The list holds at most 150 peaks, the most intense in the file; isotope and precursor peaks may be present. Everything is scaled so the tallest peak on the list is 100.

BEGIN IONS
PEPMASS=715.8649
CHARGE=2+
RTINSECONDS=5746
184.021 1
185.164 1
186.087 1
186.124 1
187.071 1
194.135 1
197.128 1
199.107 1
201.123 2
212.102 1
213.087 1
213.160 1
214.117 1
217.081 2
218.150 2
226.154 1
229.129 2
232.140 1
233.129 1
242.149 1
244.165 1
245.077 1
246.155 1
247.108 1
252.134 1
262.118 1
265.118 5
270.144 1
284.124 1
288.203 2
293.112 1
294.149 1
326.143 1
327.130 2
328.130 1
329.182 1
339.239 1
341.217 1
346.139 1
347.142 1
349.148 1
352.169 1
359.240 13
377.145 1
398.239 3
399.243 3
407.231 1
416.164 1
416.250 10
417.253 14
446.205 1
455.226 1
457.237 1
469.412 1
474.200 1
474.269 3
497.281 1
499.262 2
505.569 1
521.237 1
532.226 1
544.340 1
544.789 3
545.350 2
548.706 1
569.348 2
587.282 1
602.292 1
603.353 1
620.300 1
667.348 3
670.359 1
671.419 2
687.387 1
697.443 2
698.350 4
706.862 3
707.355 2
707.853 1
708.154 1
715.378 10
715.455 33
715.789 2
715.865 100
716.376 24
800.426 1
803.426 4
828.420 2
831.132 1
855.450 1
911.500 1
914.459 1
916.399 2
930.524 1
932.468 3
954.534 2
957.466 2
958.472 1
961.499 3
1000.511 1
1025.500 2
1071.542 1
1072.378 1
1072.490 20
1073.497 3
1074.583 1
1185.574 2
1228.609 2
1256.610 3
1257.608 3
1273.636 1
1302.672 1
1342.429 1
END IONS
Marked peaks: 246.155: y2 +AR | 359.240: y3 +I | 474.269: y4 +D | 803.426: y7 +SIE | 932.468: y8 +E | 544.789: y9++ +R | 214.117: b3 +GVG | 499.262: b5 +ER | 828.420: b8 +ESI | 957.466: b9 +E | 1072.490: b10 +D | 1185.574: b11 +I | 1256.610: b12 +A | 229.129: y2-NH3 | 457.237: y4-NH3 | 914.459: y8-H2O | 1071.542: y9-NH3 | 1257.608: y11-NH3 | 620.300: b12-NH3++ | 186.124: a3 | 800.426: a8 | 1228.609: a12 | 706.862: prec-H2O++ | 707.355: prec-NH3++ | 715.865: prec++ | 707.853: prec-NH3++ isotope | 958.472: b9 isotope | 1073.497: b10 isotope
Assignment: GVGERESIEDIAR
Estimated probability: 99%
PTMs: none
Formula: C58H99N19O23
Calculated monoisotopic mass: 1429.7161 Da
Share of listed intensity explained: 48%
Peptide ends: one end was not made by the enzyme

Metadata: Origin (species): Chlorobaculum tepidum TLS. Sample conditions: material: whole cell lysate; time: 40 hours post incubation. Proteins were proteolysed with trypsin. Frag. method: HCD.